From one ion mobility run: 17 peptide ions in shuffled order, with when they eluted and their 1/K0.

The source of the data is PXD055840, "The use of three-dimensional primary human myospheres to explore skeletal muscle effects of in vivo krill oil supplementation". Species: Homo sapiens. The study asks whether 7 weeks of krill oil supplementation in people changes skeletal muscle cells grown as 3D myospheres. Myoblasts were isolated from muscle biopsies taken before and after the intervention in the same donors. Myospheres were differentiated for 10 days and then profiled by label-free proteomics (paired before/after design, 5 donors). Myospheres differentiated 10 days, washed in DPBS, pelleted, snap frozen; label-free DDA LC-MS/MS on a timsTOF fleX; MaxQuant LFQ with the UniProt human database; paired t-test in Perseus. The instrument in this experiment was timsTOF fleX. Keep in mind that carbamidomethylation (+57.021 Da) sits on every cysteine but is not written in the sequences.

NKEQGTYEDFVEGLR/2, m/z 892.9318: 27.5 min, 1/K0 1.062
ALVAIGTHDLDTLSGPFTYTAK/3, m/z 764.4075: 34.4 min, 1/K0 1.018
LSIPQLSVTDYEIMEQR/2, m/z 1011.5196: 37.5 min, 1/K0 1.156
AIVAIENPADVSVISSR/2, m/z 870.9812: 31.6 min, 1/K0 1.073
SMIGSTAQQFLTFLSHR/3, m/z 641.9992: 41.8 min, 1/K0 0.859
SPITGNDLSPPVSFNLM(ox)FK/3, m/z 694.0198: 37.0 min, 1/K0 0.938
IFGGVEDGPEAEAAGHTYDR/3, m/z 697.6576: 21.9 min, 1/K0 0.937
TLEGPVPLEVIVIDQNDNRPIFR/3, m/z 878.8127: 39.1 min, 1/K0 0.984
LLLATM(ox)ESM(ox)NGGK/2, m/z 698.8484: 18.2 min, 1/K0 0.940
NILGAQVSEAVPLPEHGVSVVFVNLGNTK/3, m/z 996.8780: 38.0 min, 1/K0 1.093
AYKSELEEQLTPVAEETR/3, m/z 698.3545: 23.8 min, 1/K0 0.863
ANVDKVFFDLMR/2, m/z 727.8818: 35.0 min, 1/K0 1.000
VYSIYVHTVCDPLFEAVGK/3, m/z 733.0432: 34.3 min, 1/K0 0.880
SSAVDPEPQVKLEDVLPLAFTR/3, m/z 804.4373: 38.7 min, 1/K0 0.914
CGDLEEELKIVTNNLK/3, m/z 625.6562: 36.2 min, 1/K0 0.877
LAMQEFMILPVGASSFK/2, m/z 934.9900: 41.7 min, 1/K0 1.085
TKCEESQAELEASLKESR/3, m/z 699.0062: 15.7 min, 1/K0 0.913